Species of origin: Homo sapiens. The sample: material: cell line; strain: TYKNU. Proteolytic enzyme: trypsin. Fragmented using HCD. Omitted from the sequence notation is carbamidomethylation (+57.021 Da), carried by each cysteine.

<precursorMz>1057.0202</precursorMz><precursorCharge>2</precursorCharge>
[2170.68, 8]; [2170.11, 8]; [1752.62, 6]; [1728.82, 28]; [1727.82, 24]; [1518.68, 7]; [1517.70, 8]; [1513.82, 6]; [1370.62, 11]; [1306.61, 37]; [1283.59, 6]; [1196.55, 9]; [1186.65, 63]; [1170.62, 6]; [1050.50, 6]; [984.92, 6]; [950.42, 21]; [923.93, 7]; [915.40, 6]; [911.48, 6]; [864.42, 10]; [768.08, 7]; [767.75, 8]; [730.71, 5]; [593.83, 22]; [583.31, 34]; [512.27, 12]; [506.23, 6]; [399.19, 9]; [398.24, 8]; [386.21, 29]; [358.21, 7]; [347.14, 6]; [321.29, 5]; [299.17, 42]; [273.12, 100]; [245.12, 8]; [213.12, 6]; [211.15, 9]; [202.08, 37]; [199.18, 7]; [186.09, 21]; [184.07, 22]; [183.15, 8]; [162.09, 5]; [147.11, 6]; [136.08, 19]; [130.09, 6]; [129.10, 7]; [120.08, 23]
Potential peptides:
1. (carb)-SAALPIFSSFVSNWDEATK	confident, 99%
Modified residues: carbamylation on the N-terminus; Formula: C96H141N23O31; Mass error: +4.5 ppm; Share of listed intensity explained: 49%; Source protein: Ribosomal L1 domain-containing protein 1 (RSL1D1, O76021)
Peak labels:
- immonium F, 120.08
- y1-18, 129.10
- y1-17, 130.09
- y1, 147.11
- LP-28 internal, 183.15
- b2-18, 184.07
- b2, 202.08
- LP internal, 211.15
- a3, 245.12
- b3, 273.12
- a4, 358.21
- b4, 386.21
- y15^2, 864.42
- y8, 950.42
- y10, 1196.55
- y11, 1283.59
- y12, 1370.62
- y13, 1517.70
- y15, 1727.82
- y15 M+1, 1728.82